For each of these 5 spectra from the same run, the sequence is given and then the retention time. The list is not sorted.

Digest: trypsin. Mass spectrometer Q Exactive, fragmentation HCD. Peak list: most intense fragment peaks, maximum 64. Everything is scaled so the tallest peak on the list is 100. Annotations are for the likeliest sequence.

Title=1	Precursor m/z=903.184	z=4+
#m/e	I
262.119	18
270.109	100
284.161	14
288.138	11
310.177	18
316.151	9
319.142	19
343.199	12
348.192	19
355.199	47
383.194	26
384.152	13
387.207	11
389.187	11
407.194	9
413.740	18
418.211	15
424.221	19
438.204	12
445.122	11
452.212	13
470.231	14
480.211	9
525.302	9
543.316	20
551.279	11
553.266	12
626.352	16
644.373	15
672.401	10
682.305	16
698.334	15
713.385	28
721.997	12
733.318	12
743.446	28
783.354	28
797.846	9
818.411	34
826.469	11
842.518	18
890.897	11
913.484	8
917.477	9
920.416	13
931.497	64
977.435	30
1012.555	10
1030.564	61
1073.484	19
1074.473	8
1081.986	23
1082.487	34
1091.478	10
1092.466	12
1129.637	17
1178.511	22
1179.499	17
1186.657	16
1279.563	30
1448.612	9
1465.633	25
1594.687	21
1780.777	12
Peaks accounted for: int. FN 262.119; int. PGD 270.109; int. C(pam)L 288.138; y2 310.177; int. DIS 316.151; int. GFN 319.142; b3 343.199; int. PGDI 383.194; int. NPGD 384.152; int. C(pam)LV 387.207; int. LTC(pam) 389.187; y3-NH3 407.194; int. VGFN 418.211; y3 424.221; y8-H2O^2 480.211; b5-H2O 525.302; b5 543.316; y4 553.266; b6-H2O 626.352; b6 644.373; y5 682.305; y12^2 733.318; y6 783.354; y13^2 797.846; b7 818.411; y15^2 890.897; b8-H2O 913.484; y7 920.416; b8 931.497; y8 977.435; b9-H2O 1012.555; b9 1030.564; y19^2 1081.986; y19^2 iso1 1082.487; y9 1091.478; b10 1129.637; y10 1178.511; b11 1186.657; y11 1279.563; y12-NH3 1448.612; y12 1465.633; y13 1594.687; y15 1780.777
Possible identities:
* KDVSLTC(pam)LVVGFNPGDISVEWTSNGHTEENYK (confidence 0.90)
RT: 22.7 min

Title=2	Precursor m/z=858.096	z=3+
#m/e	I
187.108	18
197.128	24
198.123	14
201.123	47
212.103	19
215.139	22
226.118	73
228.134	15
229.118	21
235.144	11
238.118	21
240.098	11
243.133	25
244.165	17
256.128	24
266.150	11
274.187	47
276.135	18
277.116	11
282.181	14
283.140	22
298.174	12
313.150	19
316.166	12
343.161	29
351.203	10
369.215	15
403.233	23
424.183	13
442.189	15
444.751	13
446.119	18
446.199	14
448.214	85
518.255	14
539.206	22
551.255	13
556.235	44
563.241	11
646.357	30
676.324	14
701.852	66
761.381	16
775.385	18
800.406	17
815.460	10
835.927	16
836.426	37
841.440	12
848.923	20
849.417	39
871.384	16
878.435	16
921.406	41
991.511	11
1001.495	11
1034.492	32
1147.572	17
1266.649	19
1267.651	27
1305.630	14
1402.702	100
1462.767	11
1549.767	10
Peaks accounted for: b2 187.108; int. PGT-H2O 238.118; int. PGT 256.128; y2 274.187; b3-H2O 282.181; int. NPA 283.140; int. SLP 298.174; int. PQS 313.150; int. PAF 316.166; int. PGTL 369.215; y3 403.233; y4 518.255; int. PQSEN 556.235; y5 646.357; y12^2 701.852; y6 761.381; y13^2 775.385; y7 921.406; y8 1034.492; y9 1147.572; b12 1267.651; y11 1305.630; y12 1402.702; y13 1549.767
Possible identities:
* VSLPQSENPAFPGTLIC(cam)DKDEVR (confidence 0.99)
RT: 18.9 min

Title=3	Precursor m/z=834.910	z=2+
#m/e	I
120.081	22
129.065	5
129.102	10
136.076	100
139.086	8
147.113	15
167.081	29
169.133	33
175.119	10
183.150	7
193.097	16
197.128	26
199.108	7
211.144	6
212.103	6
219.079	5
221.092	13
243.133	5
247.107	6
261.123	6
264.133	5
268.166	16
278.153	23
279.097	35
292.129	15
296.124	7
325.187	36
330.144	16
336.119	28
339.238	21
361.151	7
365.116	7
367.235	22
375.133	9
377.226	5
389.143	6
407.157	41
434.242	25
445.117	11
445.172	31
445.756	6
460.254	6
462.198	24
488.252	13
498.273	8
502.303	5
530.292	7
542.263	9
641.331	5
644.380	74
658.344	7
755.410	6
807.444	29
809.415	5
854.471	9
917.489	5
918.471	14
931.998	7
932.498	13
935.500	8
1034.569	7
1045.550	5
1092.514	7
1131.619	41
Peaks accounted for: b2 129.065; y1-H2O 129.102; imm Y 136.076; y1 147.113; int. PV-CO 169.133; int. PL-CO 183.150; int. GY-CO 193.097; int. PV 197.128; int. PL 211.144; int. GY 221.092; y2-NH3 261.123; a3 264.133; int. PLG 268.166; y2 278.153; int. YD 279.097; b3 292.129; int. PVQ 325.187; int. GYD 336.119; int. PLGV 367.235; y3 377.226; b4-H2O 389.143; b4 407.157; y4 434.242; int. PVQY 488.252; int. PLGVM 498.273; y6 644.380; y7 807.444; y8-NH3 918.471; y8 935.500; y9 1034.569; y10 1131.619
Possible identities:
* AGYDMPVQYPLGVMK (confidence 0.99)
RT: 20.6 min

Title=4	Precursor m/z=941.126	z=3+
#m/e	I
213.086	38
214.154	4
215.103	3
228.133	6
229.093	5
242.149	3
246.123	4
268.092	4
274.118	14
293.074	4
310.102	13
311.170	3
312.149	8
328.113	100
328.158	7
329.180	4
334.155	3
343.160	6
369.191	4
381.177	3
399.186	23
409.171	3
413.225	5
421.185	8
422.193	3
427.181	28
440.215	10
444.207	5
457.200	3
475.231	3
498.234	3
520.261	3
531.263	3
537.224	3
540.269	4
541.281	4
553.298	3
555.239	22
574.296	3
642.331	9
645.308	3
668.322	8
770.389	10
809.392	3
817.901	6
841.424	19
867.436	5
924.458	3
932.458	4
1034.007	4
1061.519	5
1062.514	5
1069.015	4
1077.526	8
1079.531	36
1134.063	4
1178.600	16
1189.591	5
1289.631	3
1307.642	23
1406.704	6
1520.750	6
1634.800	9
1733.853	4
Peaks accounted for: b2 213.086; int. QI-CO 214.154; int. DV 215.103; int. VQ 228.133; int. NN 229.093; int. QI 242.149; int. SW-CO 246.123; int. SW 274.118; b3-H2O 310.102; int. QIS-H2O 311.170; b3 328.113; int. VNN 328.158; int. QIS 329.180; int. WF 334.155; int. DVQ 343.160; a4 399.186; b4-H2O 409.171; y3 413.225; int. SWF 421.185; b4 427.181; int. PDVQ 440.215; int. NNVE 457.200; int. FVNN 475.231; y9-H2O^2 531.263; b5-H2O 537.224; y9^2 540.269; y4 541.281; int. PDVQI 553.298; b5 555.239; y5 642.331; b6 668.322; y6 770.389; y14-NH3^2 809.392; y14^2 817.901; y7 841.424; y15^2 867.436; y8-H2O 924.458; y16-NH3^2 932.458; y17^2 1034.007; y9-H2O 1061.519; y9-NH3 1062.514; y18-NH3^2 1069.015; y18^2 1077.526; y9 1079.531; y19^2 1134.063; y10 1178.600; y20-NH3^2 1189.591; y11-H2O 1289.631; y11 1307.642; y12 1406.704; y13 1520.750; y14 1634.800; y15 1733.853
Possible identities:
* DPDVQISWFVNNVEVHTAQTQTHR (confidence 0.99)
RT: 21.2 min

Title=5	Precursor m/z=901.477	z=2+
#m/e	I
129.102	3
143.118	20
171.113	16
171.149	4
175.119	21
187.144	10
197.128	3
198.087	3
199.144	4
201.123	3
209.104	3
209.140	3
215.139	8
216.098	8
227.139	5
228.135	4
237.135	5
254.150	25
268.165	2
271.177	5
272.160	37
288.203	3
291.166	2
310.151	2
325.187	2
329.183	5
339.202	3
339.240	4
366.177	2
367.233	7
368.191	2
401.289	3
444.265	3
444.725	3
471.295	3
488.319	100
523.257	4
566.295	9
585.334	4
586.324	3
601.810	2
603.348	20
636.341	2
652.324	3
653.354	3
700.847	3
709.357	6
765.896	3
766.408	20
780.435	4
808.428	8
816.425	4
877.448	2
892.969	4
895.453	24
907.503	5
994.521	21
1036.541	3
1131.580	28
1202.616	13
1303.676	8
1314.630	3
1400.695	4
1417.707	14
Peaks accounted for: a2 143.118; b2 171.113; y1 175.119; int. IT-CO 187.144; int. IT-H2O 197.128; int. NT-H2O 198.087; int. SL 201.123; int. AH 209.104; int. HV-CO 209.140; int. IT 215.139; int. NT 216.098; int. IN 228.135; int. HV 237.135; b3-H2O 254.150; y2-NH3 271.177; b3 272.160; y2 288.203; int. TAH 310.151; int. TIN 329.183; int. HVE 366.177; b4-H2O 367.233; y3 401.289; y4-NH3 471.295; y4 488.319; y9^2 566.295; y5-H2O 585.334; y5-NH3 586.324; y10^2 601.810; y5 603.348; y12-NH3^2 700.847; y12^2 709.357; y13^2 765.896; y6 766.408; a8 780.435; b8 808.428; y14^2 816.425; y7-H2O 877.448; prec-NH3^2 892.969; y7 895.453; b9 907.503; y8 994.521; b10 1036.541; y9 1131.580; y10 1202.616; y11 1303.676; b12 1314.630; y12 1417.707
Possible identities:
* GITINTAHVEYN(deam)SLIR (confidence 0.99)
RT: 17.1 min